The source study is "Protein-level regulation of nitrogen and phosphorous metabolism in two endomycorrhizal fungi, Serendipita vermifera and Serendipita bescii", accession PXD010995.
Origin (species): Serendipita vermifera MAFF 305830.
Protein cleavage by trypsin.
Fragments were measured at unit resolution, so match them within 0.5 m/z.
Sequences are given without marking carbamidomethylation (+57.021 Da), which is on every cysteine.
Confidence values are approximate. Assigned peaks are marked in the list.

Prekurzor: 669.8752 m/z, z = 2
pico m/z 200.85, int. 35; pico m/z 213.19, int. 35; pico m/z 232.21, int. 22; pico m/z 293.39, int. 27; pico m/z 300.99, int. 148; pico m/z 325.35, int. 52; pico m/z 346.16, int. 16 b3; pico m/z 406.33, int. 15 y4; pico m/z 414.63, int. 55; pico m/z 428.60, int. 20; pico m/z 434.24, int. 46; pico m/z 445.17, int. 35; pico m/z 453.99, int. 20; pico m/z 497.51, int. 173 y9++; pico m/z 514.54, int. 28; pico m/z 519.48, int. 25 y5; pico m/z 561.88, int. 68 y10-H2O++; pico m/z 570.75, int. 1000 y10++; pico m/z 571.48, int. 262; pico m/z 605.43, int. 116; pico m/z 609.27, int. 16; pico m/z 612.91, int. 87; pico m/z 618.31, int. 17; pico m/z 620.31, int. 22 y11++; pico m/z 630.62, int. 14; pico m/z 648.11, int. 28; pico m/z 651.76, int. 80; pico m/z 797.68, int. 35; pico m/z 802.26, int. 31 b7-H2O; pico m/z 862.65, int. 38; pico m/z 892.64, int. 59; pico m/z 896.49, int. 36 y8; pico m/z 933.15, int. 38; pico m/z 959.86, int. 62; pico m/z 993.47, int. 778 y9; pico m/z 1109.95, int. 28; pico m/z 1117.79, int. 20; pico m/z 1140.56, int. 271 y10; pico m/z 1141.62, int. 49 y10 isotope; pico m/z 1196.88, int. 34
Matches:
1) VVFPVDYITASK | confident, 99%
PTMs: none
Molecular formula: C64H99N13O18
Error: +9.5 ppm
Intensity explained: 63%
Backbone bonds with an ion: 6 of 11
Protein match: Phosphoglycerate kinase (M408DRAFT_25707, A0A0C3B3I4)
Protein's organism: Serendipita vermifera
Precursor neutral mass: 1337.736 Da
Order not shown by the fragments: V5-Y7, T9-K12